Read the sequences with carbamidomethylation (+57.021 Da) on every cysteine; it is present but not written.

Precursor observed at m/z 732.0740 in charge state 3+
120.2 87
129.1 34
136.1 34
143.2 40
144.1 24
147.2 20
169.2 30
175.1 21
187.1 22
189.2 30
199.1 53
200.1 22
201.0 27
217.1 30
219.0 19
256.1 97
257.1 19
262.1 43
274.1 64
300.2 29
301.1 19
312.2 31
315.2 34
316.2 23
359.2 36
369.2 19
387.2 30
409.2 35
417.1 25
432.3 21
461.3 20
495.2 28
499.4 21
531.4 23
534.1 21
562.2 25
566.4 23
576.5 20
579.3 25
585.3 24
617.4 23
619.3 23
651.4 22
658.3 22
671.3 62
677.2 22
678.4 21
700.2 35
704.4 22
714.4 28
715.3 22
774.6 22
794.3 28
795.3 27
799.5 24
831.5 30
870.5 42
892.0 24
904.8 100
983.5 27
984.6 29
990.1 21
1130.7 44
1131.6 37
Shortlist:
#1 DTGIFNFVAVFIAKPLNATR	0.99
Mods: none
Monoisotopic mass: 2193.1946 Da
Precursor mass error: +2.5 ppm
Explained intensity: 42%
Cleavages seen: 12 of 19
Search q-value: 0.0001
Neutral mass: 2193.200 Da
Ion assignments: 120.2 (immonium F), 175.1 (y1), 199.1 (b2-H2O), 217.1 (b2), 256.1 (b3-H2O), 274.1 (b3), 369.2 (b4-H2O), 387.2 (b4), 461.3 (y4), 534.1 (b5), 671.3 (y6), 700.2 (y13²⁺), 799.5 (y7), 870.5 (y8), 904.8 (y16²⁺), 983.5 (y9), 990.1 (y18²⁺), 1130.7 (y10), 1131.6 (y10 M+1)

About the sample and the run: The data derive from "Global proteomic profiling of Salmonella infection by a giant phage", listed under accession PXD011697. The material is from Salmonella phage SPN3US. Recorded for this sample: material: cells; medium: M9CA medium with glucose. Proteins were proteolysed with trypsin. Instrument: Orbitrap Fusion Lumos. Expect fragment mass errors of up to 0.5 m/z.